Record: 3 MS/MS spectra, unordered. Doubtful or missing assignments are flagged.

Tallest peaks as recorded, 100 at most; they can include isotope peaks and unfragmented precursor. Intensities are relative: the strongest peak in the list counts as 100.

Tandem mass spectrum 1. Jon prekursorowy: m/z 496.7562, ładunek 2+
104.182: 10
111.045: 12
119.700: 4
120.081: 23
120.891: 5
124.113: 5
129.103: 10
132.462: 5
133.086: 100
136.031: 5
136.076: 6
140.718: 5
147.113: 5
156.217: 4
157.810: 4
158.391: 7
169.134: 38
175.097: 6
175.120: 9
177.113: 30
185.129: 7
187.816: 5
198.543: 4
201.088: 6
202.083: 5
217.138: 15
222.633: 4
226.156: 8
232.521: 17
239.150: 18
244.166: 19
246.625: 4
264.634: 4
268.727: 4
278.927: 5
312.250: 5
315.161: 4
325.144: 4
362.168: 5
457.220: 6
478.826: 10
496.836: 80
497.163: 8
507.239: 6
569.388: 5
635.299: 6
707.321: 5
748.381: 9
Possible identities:
1. LMLQC(+71.04)WK, 40%
Peak identities: 129.103 y1-H2O; 147.113 y1; 217.138 a2; 507.239 y3; 635.299 y4; 748.381 y5

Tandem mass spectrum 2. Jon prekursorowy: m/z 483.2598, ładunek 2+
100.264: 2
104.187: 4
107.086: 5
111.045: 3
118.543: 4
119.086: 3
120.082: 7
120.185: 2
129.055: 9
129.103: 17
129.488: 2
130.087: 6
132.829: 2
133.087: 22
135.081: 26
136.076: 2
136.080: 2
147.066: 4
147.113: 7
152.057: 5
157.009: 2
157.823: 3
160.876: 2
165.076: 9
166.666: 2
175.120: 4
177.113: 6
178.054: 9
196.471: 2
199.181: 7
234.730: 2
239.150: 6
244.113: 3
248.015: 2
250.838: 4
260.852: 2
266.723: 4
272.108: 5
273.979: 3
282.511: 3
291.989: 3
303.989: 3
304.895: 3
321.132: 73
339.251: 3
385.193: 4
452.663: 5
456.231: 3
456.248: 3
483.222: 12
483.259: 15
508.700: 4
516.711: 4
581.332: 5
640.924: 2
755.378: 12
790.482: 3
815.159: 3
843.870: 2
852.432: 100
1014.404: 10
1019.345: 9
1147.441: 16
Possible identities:
1. IPC(+71.04)LSSFK, 90%
Formula: C44H72N10O12S
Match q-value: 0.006
Peak identities: 120.082 F immonium; 129.103 y1-H2O; 130.087 y1-NH3; 147.113 y1; 385.193 b3; 483.259 parent++; 581.332 y5; 755.378 y6; 852.432 y7

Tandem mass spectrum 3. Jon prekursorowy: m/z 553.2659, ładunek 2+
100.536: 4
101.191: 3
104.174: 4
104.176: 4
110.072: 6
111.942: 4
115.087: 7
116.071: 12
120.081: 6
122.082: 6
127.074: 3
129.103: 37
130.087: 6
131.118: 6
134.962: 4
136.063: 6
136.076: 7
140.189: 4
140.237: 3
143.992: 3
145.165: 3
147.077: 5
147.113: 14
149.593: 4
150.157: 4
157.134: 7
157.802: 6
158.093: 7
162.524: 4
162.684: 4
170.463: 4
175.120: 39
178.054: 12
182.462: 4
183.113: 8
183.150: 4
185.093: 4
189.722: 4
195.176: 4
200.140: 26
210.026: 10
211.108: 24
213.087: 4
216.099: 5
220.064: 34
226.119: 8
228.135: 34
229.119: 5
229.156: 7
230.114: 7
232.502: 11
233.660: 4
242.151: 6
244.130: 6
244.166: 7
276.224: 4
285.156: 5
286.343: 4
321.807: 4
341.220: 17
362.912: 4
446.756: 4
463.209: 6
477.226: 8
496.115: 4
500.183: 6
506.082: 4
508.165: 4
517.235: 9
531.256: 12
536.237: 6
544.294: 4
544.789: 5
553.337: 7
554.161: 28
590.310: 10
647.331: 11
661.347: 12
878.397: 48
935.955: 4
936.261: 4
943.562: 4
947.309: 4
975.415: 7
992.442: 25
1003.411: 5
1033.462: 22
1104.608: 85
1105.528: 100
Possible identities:
1. INGC(+57.02)AIQC(+71.04)R, 75%
Peak identities: 158.093 y1-NH3; 175.120 y1; 200.140 a2; 211.108 b2-NH3; 228.135 b2; 285.156 b3; 477.226 y3; 590.310 y4; 661.347 y5; 878.397 y7; 975.415 y8-NH3; 992.442 y8; 1105.528 parent

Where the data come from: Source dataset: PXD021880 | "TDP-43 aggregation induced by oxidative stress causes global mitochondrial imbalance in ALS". Sample origin: Mus musculus. The digest was prepared with trypsin. Instrument of acquisition: Q Exactive HF. Charge deconvolution was applied to those fragments whose charge was readable.